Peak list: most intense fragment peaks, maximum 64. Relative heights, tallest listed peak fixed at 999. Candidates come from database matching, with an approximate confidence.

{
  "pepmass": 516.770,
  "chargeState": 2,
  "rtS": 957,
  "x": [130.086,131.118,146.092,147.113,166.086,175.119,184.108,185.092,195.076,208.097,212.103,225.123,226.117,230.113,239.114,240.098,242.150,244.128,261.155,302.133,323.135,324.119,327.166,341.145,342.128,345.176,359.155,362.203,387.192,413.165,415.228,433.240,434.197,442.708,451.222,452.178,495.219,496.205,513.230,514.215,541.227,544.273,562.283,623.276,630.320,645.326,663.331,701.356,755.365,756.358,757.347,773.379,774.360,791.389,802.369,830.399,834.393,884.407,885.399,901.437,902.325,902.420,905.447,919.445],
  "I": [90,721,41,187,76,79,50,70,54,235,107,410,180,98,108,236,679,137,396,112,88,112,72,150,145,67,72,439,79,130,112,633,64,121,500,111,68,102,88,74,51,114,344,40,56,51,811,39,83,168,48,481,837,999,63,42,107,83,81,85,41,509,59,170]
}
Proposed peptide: IQQTEATNK
Match confidence: 0.99
Could also be: none close
Modified residues: none
Formula: C42H73N13O17
Monoisotopic mass: 1031.5247 Da
Backbone bonds with an ion: 8 of 8
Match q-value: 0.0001
Protein: Myomegalin (Pde4dip, Q80YT7)
Species: Mus musculus
Order taken from the database: none
Fragment matches:
ion	m/z
y1-17	130.086
y1	147.113
internal QT-18	212.103
b2-17	225.123
internal QT	230.113
b2	242.150
y2-17	244.128
y2	261.155
internal TEA	302.133
internal QTE-18	341.145
y3-17	345.176
internal QTE	359.155
y3	362.203
y7-18^2	387.192
y4-18	415.228
y4	433.240
y8-18^2	451.222
y5-18	544.273
y5	562.283
y6-18	645.326
y6	663.331
y7-18	773.379
y7-17	774.360
y7	791.389
y8-18	901.437
y8-17	902.420
y8	919.445

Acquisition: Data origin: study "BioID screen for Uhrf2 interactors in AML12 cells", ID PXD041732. The biological material was derived from Mus musculus. Experimental condition: strain: AML12; material: hepatocyte cell line cells; genotype: doxycycline-inducible Uhrf2-BioID; treatment: doxycycline + MG-132; dose: doxycycline 10 ug/ml, MG-132 5 uM; medium: DMEM, 10% FBS, 1% penicillin/streptomycin, 50 uM biotin; extract: streptavidin pull-down of biotinylated proteins. Proteins were proteolysed with trypsin. Acquired on Q Exactive HF.